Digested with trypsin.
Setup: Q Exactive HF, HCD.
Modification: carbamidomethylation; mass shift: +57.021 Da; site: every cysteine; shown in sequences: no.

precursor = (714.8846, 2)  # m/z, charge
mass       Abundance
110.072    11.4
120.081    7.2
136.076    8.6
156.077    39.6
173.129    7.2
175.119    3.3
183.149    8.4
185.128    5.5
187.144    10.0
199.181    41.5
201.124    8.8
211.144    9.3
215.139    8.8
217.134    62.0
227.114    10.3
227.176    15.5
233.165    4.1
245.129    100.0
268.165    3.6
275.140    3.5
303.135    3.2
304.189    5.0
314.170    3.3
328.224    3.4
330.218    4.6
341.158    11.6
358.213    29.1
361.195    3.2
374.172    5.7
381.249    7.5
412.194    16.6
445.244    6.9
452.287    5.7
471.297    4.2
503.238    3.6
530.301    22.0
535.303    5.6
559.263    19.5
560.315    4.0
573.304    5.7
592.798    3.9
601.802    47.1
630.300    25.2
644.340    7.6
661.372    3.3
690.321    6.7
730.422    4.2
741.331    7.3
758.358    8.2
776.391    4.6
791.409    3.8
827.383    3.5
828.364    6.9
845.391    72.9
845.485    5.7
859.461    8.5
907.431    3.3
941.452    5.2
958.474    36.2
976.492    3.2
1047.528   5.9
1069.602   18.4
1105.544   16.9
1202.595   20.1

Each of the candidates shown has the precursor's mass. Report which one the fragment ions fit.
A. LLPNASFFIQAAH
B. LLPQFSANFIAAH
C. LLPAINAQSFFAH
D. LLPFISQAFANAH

D, which is LLPFISQAFANAH. Matched b and y ions stand at 6 for A, 7 for B, 6 for C and 14 for D.

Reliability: 99%
Annotated peaks:
110.072 immonium H
120.081 immonium F
156.077 y1
173.129 internal IS-28
183.149 internal LP-28
199.181 a2
201.124 internal IS
211.144 internal LP
217.134 internal PF-28
227.114 y2
227.176 b2
245.129 internal PF
341.158 y3
358.213 internal LPF
412.194 y4
445.244 internal PFIS
471.297 b4
559.263 y5
573.304 internal PFISQ
592.798 y11-18(2+)
601.802 y11(2+)
630.300 y6
644.340 internal PFISQA
741.331 y7-17
758.358 y7
827.383 y8-18
828.364 y8-17
845.391 y8
941.452 y9-17
958.474 y9
1105.544 y10
1202.595 y11